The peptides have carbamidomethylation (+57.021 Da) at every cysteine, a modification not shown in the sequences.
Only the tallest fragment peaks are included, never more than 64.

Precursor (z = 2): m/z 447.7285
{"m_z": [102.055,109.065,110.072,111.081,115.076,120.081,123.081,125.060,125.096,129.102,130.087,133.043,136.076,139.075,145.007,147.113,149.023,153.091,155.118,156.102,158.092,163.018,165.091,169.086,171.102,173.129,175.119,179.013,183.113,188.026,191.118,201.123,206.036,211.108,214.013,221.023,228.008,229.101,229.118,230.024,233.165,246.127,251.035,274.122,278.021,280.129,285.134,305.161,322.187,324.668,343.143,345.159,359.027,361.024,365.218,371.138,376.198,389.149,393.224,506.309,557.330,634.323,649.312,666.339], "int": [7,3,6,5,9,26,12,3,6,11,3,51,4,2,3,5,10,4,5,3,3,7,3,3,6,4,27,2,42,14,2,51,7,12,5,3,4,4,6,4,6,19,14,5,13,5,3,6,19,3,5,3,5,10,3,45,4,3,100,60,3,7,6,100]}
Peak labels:
a1+: 102.055
imm. F: 120.081
imm. C(cam): 133.043
y1-NH3+: 158.092
y1+: 175.119
a2+: 201.123
b2-H2O+: 211.108
b2+: 229.118
int. CI-CO: 246.127
int. CI: 274.122
y2-NH3+: 305.161
y2+: 322.187
int. CIA: 345.159
b3-H2O+: 371.138
y3-NH3+: 376.198
b3+: 389.149
y3+: 393.224
y4+: 506.309
y5-NH3+: 649.312
y5+: 666.339
ID: EVCIAFR
Confidence in the match: very strong
Theoretical neutral mass: 893.4429 Da
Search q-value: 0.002

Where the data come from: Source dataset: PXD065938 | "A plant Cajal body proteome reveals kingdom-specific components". The sample analysed here came from Nicotiana benthamiana. Conditions of this sample: material: leaf; extract: streptavidin-enriched biotinylated proteins; treatment: biotin labelling; method: Q Exactive HF, top7; pooled peak list. Digestion protease: trypsin. Note that fragments of known charge are reported as if singly charged.